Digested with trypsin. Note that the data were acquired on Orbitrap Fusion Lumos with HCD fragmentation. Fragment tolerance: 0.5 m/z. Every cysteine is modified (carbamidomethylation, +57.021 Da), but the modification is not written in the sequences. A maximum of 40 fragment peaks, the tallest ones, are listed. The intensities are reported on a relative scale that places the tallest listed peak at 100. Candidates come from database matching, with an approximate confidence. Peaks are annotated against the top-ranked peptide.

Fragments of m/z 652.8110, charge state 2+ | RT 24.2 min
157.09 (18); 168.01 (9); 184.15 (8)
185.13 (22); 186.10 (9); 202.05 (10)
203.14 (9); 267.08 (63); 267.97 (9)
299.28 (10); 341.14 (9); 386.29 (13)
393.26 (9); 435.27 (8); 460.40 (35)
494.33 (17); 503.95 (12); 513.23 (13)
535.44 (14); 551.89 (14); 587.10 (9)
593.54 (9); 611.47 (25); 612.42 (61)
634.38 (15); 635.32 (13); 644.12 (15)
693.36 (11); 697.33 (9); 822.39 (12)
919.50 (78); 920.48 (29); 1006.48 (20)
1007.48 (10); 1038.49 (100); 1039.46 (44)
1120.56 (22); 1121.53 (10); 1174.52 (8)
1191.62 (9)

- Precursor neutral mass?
  1303.607 Da, from (m/z − 1.00728) × 2.

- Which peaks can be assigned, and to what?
  494.33 (y4) | 693.36 (y6) | 822.39 (y7) | 919.50 (y8) | 460.40 (y8^2+) | 1006.48 (y9) | 503.95 (y9^2+) | 1120.56 (y10) | 1191.62 (y11) | 185.13 (b2) | 299.28 (b3) | 386.29 (b4) | 612.42 (b6) | 1174.52 (y11-17) | 157.09 (a2) | 644.12 (prec-18^2+) | 920.48 (y8 isotope) | 1007.48 (y9 isotope) | 1121.53 (y10 isotope)

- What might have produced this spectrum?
  - LANSPEAQSMEK (prob. 99%)